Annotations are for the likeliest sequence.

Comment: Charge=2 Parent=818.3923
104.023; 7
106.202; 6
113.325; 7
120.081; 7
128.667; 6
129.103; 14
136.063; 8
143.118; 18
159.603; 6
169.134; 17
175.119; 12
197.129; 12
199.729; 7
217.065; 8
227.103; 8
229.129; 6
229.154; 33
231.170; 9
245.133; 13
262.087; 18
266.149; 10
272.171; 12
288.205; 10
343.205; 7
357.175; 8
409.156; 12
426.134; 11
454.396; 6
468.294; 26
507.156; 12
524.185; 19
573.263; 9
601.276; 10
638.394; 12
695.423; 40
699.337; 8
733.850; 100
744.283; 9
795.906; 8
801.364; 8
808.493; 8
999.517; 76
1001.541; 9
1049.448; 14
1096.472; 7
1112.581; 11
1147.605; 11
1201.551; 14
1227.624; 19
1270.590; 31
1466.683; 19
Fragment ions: 175.119 [y1 +R]; 288.205 [y2 +I]; 999.517 [y8]; 1227.624 [y10 +DL]; 262.087 [b2 +M(+15.99)N]; 409.156 [b3 +F]; 524.185 [b4 +D]; 507.156 [b4-NH3]; 120.081 [imm F]
First choice: M(+15.99)NFDLPEELQDIR [very strong]
Modifications: oxidation on M1 | Chemical formula: C70H110N18O25S | Theoretical neutral mass: 1634.7610 Da | Precursor mass error: +5.5 ppm | Explained intensity: 24% | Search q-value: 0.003 | From protein: Glutaryl-CoA dehydrogenase (Non-decarboxylating) (SAMN02745219_00003, A0A1M6A4N6) | Neutral mass: 1634.770 Da

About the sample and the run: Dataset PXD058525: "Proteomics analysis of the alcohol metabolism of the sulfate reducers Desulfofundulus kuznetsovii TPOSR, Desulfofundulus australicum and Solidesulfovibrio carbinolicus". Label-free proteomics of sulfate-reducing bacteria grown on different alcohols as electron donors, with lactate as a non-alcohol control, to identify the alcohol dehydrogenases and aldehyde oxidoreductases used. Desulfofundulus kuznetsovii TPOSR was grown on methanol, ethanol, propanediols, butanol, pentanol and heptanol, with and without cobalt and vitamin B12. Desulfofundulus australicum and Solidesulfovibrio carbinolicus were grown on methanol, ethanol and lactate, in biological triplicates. Experimental condition: organism: Desulfofundulus kuznetsovii; strain: TPOSR; material: cells; genotype: wild type; treatment: electron donor: butanol; dose: 5 mM; medium: sulfate basal medium with cobalt and vitamin B12; time: mid-exponential phase; setting: 55 °C. The protein sample was treated with trypsin for digestion. Spectra were acquired by HCD fragmentation; the instrument was Orbitrap Exploris 480.